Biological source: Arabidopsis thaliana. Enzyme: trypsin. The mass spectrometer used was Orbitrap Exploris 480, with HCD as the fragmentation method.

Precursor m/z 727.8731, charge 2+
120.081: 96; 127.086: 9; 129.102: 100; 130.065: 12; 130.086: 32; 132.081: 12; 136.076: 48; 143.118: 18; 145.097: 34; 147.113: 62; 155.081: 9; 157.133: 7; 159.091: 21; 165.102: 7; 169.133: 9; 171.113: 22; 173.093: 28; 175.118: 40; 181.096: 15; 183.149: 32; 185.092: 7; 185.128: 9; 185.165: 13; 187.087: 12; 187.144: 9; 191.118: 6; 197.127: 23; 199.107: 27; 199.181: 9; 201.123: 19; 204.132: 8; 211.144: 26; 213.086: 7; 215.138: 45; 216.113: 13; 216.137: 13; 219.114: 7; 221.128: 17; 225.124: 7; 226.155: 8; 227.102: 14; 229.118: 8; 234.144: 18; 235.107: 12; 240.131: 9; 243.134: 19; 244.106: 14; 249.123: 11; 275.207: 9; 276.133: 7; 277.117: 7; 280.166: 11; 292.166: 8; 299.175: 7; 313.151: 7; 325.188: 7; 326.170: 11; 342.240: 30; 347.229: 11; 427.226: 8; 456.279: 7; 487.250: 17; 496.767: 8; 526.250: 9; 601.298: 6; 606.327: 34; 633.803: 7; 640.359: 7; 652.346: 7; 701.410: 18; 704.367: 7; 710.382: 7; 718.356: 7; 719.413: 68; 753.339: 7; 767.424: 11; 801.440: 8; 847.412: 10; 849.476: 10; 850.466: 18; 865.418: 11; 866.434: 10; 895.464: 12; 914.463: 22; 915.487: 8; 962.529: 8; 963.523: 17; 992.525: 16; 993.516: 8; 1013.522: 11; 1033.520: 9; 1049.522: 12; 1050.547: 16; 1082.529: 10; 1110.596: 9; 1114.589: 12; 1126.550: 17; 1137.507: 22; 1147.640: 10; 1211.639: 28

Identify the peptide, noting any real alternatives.
GWPTVM[+15.9949]SGYILSK - almost certain

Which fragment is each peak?
129.102 [y1-H2O] | 130.086 [y1-NH3] | 136.076 [immonium Y] | 147.113 [y1] | 159.091 [immonium W] | 216.113 [a2] | 216.137 [y2-H2O] | 234.144 [y2] | 244.106 [b2] | 347.229 [y3] | 606.327 [y11(2+)] | 767.424 [y7] | 850.466 [y8-CH4SO] | 914.463 [y8] | 1013.522 [y9] | 1114.589 [y10] | 1147.640 [y11-CH4SO] | 1211.639 [y11]

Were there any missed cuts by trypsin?
Missed sites: 0.